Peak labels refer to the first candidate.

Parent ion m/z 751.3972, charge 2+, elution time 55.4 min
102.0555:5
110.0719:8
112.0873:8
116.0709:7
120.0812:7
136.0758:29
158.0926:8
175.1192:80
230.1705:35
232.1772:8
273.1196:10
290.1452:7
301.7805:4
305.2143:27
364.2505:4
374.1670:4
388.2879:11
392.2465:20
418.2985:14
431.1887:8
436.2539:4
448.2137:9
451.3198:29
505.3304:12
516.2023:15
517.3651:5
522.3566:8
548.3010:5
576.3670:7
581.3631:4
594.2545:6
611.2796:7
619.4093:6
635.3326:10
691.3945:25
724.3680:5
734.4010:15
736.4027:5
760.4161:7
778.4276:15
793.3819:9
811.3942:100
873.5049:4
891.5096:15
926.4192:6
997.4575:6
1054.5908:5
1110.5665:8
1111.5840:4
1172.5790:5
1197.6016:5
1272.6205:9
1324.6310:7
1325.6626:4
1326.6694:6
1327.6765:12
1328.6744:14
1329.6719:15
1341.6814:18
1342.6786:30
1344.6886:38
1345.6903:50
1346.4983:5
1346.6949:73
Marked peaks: 112.0873 is Imm-R-NH3; 136.0758 is Imm-Y; 158.0926 is y1-NH3; 175.1192 is y1; 273.1196 is y2-NH3; 290.1452 is y2; 305.2143 is cleaved tag; 364.2505 is a1; 374.1670 is y3-NH3; 392.2465 is b1; 431.1887 is y4-NH3; 448.2137 is y4; 505.3304 is b2; 576.3670 is b3; 594.2545 is y5-NH3; 611.2796 is y5; 691.3945 is b4; 724.3680 is y6; 760.4161 is b5-H2O; 778.4276 is b5; 793.3819 is y7-H2O; 811.3942 is y7; 873.5049 is b6-H2O; 891.5096 is b6; 926.4192 is y8; 997.4575 is y9; 1111.5840 is b8; 1327.6765 is b10; 1328.6744 is b10 M+1; 1329.6719 is b10 M+2
Rank 1: (+304.21)-SLADSLYGTDR 0.99
Modifications: a TMTpro tag on the N-terminus | Chemical formula: C58[13C]7H105N15[15N]2O23 | Monoisotopic mass: 1500.7745 Da | Error: +3.6 ppm | Cleavages seen: 10 of 10 | Neutral mass: 1500.780 Da | Order not shown by the fragments: none

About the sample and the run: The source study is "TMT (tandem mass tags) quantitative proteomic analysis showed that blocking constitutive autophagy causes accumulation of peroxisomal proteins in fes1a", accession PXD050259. This sample is of Arabidopsis thaliana origin. The study asks how autophagy contributes to acquired thermotolerance in Arabidopsis lacking the HSP70 co-chaperone FES1a. atg7 and atg7 fes1a seedlings were heat-acclimated, exposed to lethal heat stress and allowed to recover for 24 h, with unstressed seedlings as controls, in three biological replicates. Proteomes were compared by TMT quantitative proteomics. Conditions of this sample: material: seedlings; medium: MS solid medium. The protease here was trypsin. Instrument and fragmentation method: Q Exactive HF, HCD.